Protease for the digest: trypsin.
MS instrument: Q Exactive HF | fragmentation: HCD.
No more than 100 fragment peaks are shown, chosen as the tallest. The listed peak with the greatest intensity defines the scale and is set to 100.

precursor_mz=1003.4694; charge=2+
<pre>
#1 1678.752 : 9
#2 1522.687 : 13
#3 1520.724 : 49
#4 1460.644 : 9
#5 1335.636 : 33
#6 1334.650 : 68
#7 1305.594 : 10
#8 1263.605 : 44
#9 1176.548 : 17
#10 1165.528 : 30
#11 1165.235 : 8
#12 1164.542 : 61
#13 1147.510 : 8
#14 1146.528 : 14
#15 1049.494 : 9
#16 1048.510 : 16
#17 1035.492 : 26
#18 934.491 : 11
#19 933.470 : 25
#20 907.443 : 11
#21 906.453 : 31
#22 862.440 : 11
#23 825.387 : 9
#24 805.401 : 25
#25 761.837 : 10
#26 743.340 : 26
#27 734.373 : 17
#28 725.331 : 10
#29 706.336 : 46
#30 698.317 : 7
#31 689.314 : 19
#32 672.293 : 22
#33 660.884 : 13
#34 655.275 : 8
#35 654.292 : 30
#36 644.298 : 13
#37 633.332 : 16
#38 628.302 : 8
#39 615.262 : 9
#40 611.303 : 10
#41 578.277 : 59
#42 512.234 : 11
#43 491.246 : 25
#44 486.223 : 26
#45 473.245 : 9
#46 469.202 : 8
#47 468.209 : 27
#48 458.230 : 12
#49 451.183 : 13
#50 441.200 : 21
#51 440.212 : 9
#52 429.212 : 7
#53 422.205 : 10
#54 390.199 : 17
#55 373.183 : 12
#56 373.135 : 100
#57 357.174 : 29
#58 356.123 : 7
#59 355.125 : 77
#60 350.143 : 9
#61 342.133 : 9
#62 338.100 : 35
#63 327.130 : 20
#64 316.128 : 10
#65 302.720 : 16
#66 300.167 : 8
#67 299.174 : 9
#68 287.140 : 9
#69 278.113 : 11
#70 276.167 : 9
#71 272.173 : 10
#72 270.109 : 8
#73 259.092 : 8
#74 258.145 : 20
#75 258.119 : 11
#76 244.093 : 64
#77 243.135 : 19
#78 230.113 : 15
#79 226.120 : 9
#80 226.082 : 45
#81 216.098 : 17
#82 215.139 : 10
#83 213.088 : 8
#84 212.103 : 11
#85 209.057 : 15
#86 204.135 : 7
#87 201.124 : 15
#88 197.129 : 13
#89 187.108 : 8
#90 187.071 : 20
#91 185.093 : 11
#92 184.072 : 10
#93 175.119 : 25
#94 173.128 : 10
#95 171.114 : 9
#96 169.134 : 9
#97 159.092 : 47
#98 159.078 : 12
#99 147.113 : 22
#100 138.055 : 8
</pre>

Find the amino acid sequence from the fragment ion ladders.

The 2+ precursor ion, m/z 1003.4694, has neutral mass 2004.924 Da.

y fragments, read from the C-terminus, starting with one water and one proton (19.018):
y1 147.113: +128.095 = K
y3 390.199: +243.086 = a gap, perhaps D + Q, or E + N, or G + W
y4 491.246: +101.047 = T
y5 578.277: +87.031 = S
y6 706.336: +128.059 = Q
y7 805.401: +99.065 = V
y8 906.453: +101.052 = T
y9 1035.492: +129.039 = E
y10 1164.542: +129.050 = E
y11 1263.605: +99.063 = V
y12 1334.650: +71.045 = A
y13 1520.724: +186.074 = W
From: last y ion; to: whole peptide (MH+); difference: 485.21 = an unread stretch

Reading from the N-terminal end, the b series starts at a proton (1.007):
b2 244.093: +243.086 = a gap, perhaps D + Q, or E + N, or G + W
b3 373.135: +129.042 = E
b4 486.223: +113.088 = L/I
b5 672.293: +186.070 = W
b6 743.340: +71.047 = A

Combined: <gap 243.086>ELWAVEETVQST<gap 243.086>K. These steps give only the mass of each gap. Read L as L or I.

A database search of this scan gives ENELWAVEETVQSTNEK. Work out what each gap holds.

EN weighs 243.086, for the gap of 243.086.
NE weighs 243.086, for the gap of 243.086.
The whole peptide comes to 2004.928 Da, against 2004.924 measured.

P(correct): 99%
Peak labels: 147.113 y1 +K, 390.199 y3 +NE, 491.246 y4 +T, 578.277 y5 +S, 706.336 y6 +Q, 805.401 y7 +V, 906.453 y8 +T, 1035.492 y9 +E, 1164.542 y10 +E, 1263.605 y11 +V, 1334.650 y12 +A, 1520.724 y13 +W, 244.093 b2 +EN, 373.135 b3 +E, 486.223 b4 +L, 672.293 b5 +W, 743.340 b6 +A, 258.145 y2-H2O, 689.314 y6-NH3, 1146.528 y10-H2O, 1147.510 y10-NH3, 226.082 b2-H2O, 355.125 b3-H2O, 468.209 b4-H2O, 654.292 b5-H2O, 655.275 b5-NH3, 725.331 b6-H2O, 825.387 b7-NH3, 216.098 a2, 171.114 internal AV, 173.128 internal TV-CO, 201.124 internal TV, 215.139 internal EL-CO, 243.135 internal EL, 259.092 internal EE, 357.174 internal NEL, 429.212 internal ELW, 159.092 immonium W